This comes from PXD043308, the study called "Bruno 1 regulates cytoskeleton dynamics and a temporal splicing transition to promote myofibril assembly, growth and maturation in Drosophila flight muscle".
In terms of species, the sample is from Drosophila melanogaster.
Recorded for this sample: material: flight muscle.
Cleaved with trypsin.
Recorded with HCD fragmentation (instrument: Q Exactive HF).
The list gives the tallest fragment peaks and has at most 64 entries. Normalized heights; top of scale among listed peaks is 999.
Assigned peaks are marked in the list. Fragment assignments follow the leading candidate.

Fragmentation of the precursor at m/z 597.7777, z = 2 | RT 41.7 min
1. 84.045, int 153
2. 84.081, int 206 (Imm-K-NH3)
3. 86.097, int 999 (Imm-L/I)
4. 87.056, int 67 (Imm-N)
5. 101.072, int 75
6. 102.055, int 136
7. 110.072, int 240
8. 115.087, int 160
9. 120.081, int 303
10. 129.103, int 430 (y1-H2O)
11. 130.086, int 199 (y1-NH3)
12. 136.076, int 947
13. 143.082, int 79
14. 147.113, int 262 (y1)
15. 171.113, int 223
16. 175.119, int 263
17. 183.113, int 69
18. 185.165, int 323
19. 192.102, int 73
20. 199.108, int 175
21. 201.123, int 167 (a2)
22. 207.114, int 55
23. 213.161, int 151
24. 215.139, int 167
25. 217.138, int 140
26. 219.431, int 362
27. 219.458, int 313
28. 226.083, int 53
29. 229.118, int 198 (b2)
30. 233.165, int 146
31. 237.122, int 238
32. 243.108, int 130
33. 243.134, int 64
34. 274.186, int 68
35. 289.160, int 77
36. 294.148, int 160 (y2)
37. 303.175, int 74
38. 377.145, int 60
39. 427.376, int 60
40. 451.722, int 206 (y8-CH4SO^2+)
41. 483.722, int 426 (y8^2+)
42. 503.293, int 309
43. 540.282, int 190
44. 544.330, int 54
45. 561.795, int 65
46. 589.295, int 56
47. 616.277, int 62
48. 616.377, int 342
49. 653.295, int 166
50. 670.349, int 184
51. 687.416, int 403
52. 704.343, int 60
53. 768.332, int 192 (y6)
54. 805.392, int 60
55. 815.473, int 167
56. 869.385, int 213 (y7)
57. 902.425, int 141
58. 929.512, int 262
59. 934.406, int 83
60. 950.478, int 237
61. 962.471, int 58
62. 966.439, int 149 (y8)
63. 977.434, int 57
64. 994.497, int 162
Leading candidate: LDPTNSSWM(+15.99)K (prob. 0.99)
Mods: oxidation on M9; Mass error: +1.8 ppm; Explained intensity: 31%; Protein match: GH09802p (MESK2, Q9GU50); Protein's organism: Drosophila melanogaster; Residues whose order the peaks leave open: L1-D2, N5-W8